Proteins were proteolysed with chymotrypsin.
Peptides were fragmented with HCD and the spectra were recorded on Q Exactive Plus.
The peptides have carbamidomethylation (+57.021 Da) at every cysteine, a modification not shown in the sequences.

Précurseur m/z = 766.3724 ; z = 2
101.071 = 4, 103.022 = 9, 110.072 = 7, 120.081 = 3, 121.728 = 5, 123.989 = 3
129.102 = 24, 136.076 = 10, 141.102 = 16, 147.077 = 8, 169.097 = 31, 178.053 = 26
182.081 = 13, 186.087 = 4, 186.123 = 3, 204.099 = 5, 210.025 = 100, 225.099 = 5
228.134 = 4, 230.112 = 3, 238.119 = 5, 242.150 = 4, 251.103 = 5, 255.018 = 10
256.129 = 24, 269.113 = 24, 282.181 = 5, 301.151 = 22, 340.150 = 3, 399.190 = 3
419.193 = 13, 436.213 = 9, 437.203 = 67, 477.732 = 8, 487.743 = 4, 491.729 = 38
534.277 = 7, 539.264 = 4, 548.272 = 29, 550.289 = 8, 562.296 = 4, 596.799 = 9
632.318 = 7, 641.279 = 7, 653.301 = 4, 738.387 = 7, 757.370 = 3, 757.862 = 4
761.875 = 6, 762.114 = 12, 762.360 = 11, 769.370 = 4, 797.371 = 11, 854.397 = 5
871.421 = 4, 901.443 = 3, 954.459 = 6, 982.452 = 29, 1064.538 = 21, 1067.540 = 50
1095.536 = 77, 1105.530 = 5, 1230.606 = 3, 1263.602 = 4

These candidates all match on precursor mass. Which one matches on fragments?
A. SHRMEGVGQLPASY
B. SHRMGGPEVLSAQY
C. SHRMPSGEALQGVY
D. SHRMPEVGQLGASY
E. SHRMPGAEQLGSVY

A, sequence SHRMEGVGQLPASY.

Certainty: 99%
Ion assignments: {"y1": 182.081, "y2": 269.113, "y3": 340.150, "y4": 437.203, "y5": 550.289, "b2": 225.099, "b5": 641.279, "b7": 797.371, "b7++": 399.190, "b8": 854.397, "b9": 982.452, "b9++": 491.729, "b10": 1095.536, "b10++": 548.272, "b11++": 596.799, "b12++": 632.318, "y2-H2O": 251.103, "y4-H2O": 419.193, "b10-H2O++": 539.264, "a9": 954.459, "a10": 1067.540, "prec-H2O++": 757.370, "prec-NH3++": 757.862, "PA-CO internal": 141.102, "PA internal": 169.097, "GQ internal": 186.087, "PAS-H2O internal": 238.119, "QL internal": 242.150, "PAS internal": 256.129, "LPA internal": 282.181, "immonium Q": 101.071, "immonium H": 110.072, "immonium Y": 136.076}